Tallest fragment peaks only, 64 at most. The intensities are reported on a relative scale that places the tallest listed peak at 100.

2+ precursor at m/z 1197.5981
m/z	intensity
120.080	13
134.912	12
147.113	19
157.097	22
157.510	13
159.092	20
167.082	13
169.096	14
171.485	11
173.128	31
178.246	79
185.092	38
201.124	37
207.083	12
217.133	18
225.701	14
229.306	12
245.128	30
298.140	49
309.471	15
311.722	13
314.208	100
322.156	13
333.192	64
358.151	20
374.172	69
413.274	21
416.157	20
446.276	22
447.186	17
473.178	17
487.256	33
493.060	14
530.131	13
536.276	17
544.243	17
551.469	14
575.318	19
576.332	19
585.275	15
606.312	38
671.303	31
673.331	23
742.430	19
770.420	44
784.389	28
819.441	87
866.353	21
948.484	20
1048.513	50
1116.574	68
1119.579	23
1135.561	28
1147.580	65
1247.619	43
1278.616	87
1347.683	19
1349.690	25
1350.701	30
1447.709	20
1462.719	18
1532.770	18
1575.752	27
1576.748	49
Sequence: TVLVYGHYDVMPAEPFELWK - firm
Mods: none; Calculated monoisotopic mass: 2393.1766 Da; Precursor mass error: +2.1 ppm; Explained intensity: 66%; Bond coverage: 13 of 19; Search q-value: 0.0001; Observed mass: 2393.182 Da; Order taken from the database: T1-V2, Y5-H7, Y8-D9, P12-A13, P15-F16
Fragment matches:
120.080 imm. F
147.113 y1
159.092 imm. W
169.096 int. PA
173.128 a2
201.124 b2
217.133 int. PF-28
245.128 int. PF
298.140 int. PAE
314.208 b3
333.192 y2
358.151 int. YGH
374.172 int. EPF
413.274 b4
416.157 int. HYD
446.276 y3
473.178 int. GHYD
487.256 int. PFEL
575.318 y4
671.303 int. PAEPFE
673.331 int. PFELW
742.430 a7
770.420 b7
819.441 y6
948.484 y7
1048.513 b9
1116.574 y9
1119.579 a10
1147.580 b10
1247.619 y10
1278.616 b11
1575.752 b14
1576.748 b14 iso1

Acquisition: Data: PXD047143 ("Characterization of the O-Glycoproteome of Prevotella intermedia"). Species: Prevotella intermedia ATCC 25611 = DSM 20706. Recorded for this sample: strain: ATCC 25611. The sample was digested using trypsin. Spectra were acquired on Orbitrap Fusion Lumos.